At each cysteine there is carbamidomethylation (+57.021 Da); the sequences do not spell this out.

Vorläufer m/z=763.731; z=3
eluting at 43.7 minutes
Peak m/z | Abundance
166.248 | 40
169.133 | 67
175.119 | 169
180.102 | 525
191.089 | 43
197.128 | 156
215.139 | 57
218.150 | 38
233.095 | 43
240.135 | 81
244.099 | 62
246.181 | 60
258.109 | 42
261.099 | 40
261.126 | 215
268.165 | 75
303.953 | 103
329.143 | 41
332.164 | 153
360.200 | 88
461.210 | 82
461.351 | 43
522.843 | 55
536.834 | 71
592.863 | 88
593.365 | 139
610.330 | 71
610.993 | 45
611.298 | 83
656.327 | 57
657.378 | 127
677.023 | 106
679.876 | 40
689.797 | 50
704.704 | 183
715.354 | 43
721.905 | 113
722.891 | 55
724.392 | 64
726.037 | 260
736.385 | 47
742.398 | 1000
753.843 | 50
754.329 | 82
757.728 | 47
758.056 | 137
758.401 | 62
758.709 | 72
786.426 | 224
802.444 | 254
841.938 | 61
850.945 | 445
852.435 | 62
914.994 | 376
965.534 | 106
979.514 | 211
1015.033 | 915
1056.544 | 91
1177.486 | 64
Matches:
  IM[+15.9949]AEKEEEELLRPVTTTQR	99%
Modified residues: oxidation on M2
Share of listed intensity explained: 64%
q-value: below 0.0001
Source protein: Titin (Ttn, A2ASS6)
Location: 33985-34003
Observed mass: 2288.171 Da
Residues whose order the peaks leave open: L10-R12, P13-Q18
Explained peaks: 175.119 = y1 | 197.128 = b2-CH4SO | 261.126 = b2 | 268.165 = b3-CH4SO | 332.164 = b3 | 461.210 = b4 | 592.863 = y10 2+ | 657.378 = y11 2+ | 677.023 = y17 3+ | 721.905 = y12 2+ | 726.037 = y18 3+ | 742.398 = prec-CH4SO 3+ | 757.728 = prec-H2O 3+ | 758.056 = prec-NH3 3+ | 786.426 = y13 2+ | 802.444 = y7 | 841.938 = y14-H2O 2+ | 850.945 = y14 2+ | 914.994 = y15 2+ | 979.514 = y16 2+ | 1015.033 = y17 2+

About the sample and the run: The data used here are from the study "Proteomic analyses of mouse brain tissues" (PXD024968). The analysed material came from Mus musculus. Digestion was done with trypsin. Mass spectrometer: Q Exactive HF. Fragmentation method: HCD.